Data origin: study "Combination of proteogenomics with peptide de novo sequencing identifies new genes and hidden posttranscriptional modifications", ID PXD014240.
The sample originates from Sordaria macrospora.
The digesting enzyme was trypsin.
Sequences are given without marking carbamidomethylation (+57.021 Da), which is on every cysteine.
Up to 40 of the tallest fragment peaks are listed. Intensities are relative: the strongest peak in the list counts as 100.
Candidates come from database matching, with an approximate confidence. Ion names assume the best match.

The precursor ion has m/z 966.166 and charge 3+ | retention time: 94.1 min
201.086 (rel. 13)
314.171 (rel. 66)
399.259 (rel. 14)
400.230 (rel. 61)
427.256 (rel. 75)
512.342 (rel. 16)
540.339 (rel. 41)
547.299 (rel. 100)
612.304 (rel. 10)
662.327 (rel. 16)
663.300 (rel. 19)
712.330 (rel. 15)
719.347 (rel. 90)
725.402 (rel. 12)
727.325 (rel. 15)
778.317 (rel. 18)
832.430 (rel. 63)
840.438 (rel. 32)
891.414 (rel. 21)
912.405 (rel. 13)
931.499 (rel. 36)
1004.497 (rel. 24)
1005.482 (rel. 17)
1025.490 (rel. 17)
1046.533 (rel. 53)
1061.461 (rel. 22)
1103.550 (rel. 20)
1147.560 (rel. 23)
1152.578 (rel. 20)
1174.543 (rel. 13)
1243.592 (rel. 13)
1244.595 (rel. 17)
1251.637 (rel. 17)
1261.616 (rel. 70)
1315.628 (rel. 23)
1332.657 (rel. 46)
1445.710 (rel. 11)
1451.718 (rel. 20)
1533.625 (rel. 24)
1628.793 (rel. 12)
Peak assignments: int. AE 201.086; b(3) 314.171; a(4) 399.259; y(3) 400.230; b(4) 427.256; a(5) 512.342; b(5) 540.339; y(4) 547.299; y(5) 662.327; y(6) 719.347; y(7) 832.430; b(8) 840.438; y(8) 931.499; y(9) 1046.533; y(10) 1147.560; b(11) 1152.578; y(11)-H2O 1243.592; y(11)-NH3 1244.595; y(11) 1261.616; y(12)-NH3 1315.628; y(12) 1332.657; b(14) 1451.718; y(15)-NH3 1628.793
Interpretation: IAELIGQDPSQVAELANTDVLGDFPQR - secure
Bond coverage: 16 of 26; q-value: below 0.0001; Protein: Glucose-methanol-choline oxidoreductase N-terminal domain-containing protein (SMACR_09229, A0A8S8ZC73); Taxon: Sordaria macrospora; Observed mass: 2895.476 Da